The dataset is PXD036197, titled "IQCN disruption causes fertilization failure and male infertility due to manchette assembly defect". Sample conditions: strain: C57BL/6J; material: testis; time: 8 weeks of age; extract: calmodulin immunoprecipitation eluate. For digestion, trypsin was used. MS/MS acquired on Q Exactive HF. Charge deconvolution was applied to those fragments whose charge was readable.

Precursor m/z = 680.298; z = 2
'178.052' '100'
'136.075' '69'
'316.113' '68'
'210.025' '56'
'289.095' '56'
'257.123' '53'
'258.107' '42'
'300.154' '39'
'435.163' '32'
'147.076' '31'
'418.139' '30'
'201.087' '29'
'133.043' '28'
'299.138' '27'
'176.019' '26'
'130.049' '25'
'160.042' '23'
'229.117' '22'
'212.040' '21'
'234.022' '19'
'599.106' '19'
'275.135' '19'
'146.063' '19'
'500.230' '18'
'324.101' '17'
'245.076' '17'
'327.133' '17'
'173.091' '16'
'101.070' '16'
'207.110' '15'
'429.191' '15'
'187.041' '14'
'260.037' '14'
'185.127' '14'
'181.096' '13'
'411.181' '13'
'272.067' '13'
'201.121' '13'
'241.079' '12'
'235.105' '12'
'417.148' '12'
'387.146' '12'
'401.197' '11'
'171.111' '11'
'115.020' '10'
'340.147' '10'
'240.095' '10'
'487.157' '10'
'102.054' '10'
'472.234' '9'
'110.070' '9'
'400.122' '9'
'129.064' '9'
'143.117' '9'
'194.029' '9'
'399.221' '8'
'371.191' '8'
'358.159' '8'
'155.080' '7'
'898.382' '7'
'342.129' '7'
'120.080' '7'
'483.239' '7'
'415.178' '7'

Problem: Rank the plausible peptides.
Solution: AEDLAVYYC(cam)QQ, 99%

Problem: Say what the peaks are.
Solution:
147.08 y1
275.14 y2
435.16 y3
201.09 b2
316.11 b3
429.19 b4
500.23 b5
129.06 y1-H2O
130.05 y1-NH3
257.12 y2-H2O
258.11 y2-NH3
418.14 y3-NH3
411.18 b4-H2O
173.09 a2
300.15 int(DLA)
340.15 int(EDL-H2O)
358.16 int(EDL)
399.22 int(DLAV)
101.07 immonium Q
102.05 immonium E
133.04 immonium C(cam)
136.08 immonium Y

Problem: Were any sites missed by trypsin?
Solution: Zero.